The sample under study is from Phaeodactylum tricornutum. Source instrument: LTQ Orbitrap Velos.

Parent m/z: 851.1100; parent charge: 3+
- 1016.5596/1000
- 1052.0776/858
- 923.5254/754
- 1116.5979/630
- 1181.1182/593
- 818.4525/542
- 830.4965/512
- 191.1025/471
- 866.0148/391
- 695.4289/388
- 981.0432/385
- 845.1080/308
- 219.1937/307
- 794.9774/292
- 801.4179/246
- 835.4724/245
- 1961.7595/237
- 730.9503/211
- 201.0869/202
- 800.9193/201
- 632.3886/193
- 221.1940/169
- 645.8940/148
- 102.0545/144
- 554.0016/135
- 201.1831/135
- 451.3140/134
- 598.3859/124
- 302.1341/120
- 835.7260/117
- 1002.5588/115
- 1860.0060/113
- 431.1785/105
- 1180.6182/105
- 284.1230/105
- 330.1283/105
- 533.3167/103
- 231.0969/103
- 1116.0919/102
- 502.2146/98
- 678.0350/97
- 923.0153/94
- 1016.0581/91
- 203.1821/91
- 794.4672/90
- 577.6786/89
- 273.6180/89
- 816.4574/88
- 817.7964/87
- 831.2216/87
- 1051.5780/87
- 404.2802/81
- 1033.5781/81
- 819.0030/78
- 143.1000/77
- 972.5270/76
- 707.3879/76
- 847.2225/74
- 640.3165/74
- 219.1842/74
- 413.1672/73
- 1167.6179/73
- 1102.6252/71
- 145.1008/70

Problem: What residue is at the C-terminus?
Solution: Residue: alanine (A).

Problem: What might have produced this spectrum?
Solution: {"[iTRAQ8plex]-VEVPK[iTRAQ8plex]EVAQAADDAAEETA": "99%"}

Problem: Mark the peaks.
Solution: 1016.5596: b14^2, 1052.0776: b15^2, 923.5254: b12^2, 1116.5979: b16^2, 1181.1182: b17^2, 830.4965: b10^2, 191.1025: y2, 866.0148: b11^2, 695.4289: b7^2, 981.0432: b13^2, 845.1080: precursor-18^3, 794.9774: b9^2, 730.9503: b8^2, 201.0869: internal-AE, 632.3886: b3, 645.8940: b6^2, 102.0545: E immonium, 302.1341: y3-18, 431.1785: y4-18, 330.1283: internal-AEE, 533.3167: b2, 231.0969: internal-ET, 502.2146: y5-18, 404.2802: b1, 972.5270: b13-17^2

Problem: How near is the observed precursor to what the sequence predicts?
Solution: Computed m/z 851.1164, giving -7.6 ppm error.

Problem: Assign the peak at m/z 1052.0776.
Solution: The signal at m/z 1052.0776 is annotated b15^2: the first 15 residues (VEVPKEVAQAADDAA), charge 2+.

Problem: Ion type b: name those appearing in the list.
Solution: b1, b2, b3, b6, b7, b8, b9, b10, b11, b12, b13, b14, b15, b16 and b17.

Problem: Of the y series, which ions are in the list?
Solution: y2.